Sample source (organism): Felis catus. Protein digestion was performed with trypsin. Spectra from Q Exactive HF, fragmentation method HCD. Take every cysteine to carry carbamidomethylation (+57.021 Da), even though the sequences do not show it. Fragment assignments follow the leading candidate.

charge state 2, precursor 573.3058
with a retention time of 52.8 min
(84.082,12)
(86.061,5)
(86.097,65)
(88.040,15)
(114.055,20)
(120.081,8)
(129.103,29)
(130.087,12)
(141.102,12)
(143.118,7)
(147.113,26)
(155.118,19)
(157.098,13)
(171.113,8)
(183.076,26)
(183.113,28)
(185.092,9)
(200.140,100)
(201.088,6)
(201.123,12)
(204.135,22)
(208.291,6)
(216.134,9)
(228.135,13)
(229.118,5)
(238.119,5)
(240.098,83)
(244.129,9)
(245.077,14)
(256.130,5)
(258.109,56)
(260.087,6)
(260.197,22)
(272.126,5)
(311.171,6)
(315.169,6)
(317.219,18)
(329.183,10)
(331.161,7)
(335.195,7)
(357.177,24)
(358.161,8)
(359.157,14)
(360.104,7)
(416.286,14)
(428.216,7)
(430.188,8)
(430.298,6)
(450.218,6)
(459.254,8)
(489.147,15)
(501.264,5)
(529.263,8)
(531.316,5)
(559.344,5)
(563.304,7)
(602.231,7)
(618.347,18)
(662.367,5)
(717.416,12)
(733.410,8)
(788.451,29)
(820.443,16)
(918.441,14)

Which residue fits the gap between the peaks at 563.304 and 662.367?
For a gap of 99.063, the match is valine (V), with residue mass 99.068.

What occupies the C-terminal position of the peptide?
Lysine, written K.

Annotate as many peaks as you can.
147.113  y1+ +K
335.195  y3+ +TS
450.218  y4+ +D
563.304  y5+ +L
662.367  y6+ +V
733.410  y7+ +A
820.443  y8+ +S
459.254  y9++ +P
229.118  b2+ +LD
129.103  y1-H2O+
130.087  y1-NH3+
216.134  y2-H2O+
201.123  a2+
84.082  K-NH3 immonium
86.097  L/I immonium
88.040  D immonium

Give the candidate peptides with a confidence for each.
#1 LDPSAVLDTSK - 0.99

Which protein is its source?
PROP1-like PPR domain-containing protein (LRPPRC, A0ABI7XU63), residues 750 to 760.

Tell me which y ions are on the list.
y1, y3, y4, y5, y6, y7, y8 and y9.

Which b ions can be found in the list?
b2.

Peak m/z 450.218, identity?
m/z 450.218 corresponds to y4+, i.e. the last 4 residues (DTSK), charge 1+.